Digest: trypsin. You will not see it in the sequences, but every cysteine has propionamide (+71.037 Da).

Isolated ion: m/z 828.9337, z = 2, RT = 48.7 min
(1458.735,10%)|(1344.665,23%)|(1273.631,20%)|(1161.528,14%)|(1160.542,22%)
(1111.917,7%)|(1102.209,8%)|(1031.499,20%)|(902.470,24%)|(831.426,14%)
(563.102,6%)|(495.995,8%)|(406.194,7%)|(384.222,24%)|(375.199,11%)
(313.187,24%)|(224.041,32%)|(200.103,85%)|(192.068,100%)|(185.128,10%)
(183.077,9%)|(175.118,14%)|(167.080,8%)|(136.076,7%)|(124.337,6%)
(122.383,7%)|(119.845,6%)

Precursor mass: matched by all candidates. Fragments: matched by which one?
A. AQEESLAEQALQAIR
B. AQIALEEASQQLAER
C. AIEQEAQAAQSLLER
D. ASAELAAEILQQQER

B, AQIALEEASQQLAER. Matched ions (b and y): 2 for A, 11 for B, 2 for C and 1 for D.

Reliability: very strong
Labelled peaks:
175.118 → y1
183.077 → b2-NH3
185.128 → IA internal
200.103 → b2
313.187 → b3
375.199 → y3
384.222 → b4
831.426 → y7
902.470 → y8
1031.499 → y9
1160.542 → y10
1273.631 → y11
1344.665 → y12